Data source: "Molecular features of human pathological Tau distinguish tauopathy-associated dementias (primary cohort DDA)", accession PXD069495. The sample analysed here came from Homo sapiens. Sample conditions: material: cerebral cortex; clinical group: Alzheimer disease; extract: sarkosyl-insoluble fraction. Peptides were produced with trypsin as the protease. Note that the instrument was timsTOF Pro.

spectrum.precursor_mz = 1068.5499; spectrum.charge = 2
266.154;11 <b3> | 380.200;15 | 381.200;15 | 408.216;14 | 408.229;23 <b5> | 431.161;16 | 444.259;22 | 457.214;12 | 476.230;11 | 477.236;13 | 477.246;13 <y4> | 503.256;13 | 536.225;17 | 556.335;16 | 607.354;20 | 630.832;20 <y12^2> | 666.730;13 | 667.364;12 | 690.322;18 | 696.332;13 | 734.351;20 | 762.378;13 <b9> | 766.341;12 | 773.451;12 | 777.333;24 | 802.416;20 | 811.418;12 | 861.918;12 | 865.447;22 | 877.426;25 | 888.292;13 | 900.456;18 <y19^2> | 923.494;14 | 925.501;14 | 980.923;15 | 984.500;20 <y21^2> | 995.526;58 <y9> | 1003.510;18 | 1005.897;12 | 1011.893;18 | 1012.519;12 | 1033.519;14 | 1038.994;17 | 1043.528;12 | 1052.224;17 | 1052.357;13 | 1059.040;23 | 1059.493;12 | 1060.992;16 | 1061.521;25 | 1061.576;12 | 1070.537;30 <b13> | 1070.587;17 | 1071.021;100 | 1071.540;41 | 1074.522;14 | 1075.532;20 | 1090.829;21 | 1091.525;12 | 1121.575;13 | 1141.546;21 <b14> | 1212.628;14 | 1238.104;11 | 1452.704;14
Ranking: {"APPAAPAGEGGPPAPPPNLTSNR": "medium, 70%"}
Measured neutral mass: 2135.085 Da